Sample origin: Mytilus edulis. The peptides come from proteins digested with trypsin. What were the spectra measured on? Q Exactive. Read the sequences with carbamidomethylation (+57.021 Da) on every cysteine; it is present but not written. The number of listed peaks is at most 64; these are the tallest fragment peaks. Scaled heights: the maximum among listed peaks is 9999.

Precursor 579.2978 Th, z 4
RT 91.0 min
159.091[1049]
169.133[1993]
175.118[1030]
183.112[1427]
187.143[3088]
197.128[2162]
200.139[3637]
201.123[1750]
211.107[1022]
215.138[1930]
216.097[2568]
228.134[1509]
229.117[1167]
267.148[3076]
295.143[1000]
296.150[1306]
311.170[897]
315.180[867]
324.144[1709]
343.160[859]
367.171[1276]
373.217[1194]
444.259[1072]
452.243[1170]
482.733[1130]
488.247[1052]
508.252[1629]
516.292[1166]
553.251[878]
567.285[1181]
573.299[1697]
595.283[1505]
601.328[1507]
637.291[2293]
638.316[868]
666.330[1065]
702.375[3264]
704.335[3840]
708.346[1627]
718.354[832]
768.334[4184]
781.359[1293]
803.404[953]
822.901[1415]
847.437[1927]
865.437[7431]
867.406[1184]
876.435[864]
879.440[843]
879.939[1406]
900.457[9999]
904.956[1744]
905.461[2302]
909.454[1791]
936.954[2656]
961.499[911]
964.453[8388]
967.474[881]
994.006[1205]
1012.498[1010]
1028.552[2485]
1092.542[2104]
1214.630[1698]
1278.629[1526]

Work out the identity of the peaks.
175.118,y_1
508.252,y_4
637.291,y_5
768.334,y_6
867.406,y_7
964.453,y_8
482.733,y_8^2
1092.542,y_9
1278.629,y_10
708.346,y_11^2
822.901,y_13^2
879.440,y_14^2
936.954,y_15^2
215.138,b_2
573.299,y_5-CH4SO
704.335,y_6-CH4SO
803.404,y_7-CH4SO
900.457,y_8-CH4SO
1028.552,y_9-CH4SO
1214.630,y_10-CH4SO
847.437,y_14-CH4SO^2
904.956,y_15-CH4SO^2
197.128,b_2-H2O
311.170,b_3-H2O
187.143,a_2
343.160,internal-NLD
367.171,internal-TQH
553.251,internal-TQHW
159.091,W immonium
879.939,y_14^2 isotope
905.461,y_15-CH4SO^2 isotope

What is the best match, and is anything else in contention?
LTNLDLTQHWKPVMEVM[+15.9949]SR (98%)
Further peaks fit a co-eluting peptide: FFYTLDTPR/2 at m/z 580.29, with b_2 295.143, y_3 373.217, y_4 488.247, y_5 601.328, y_6 702.375, y_7 865.437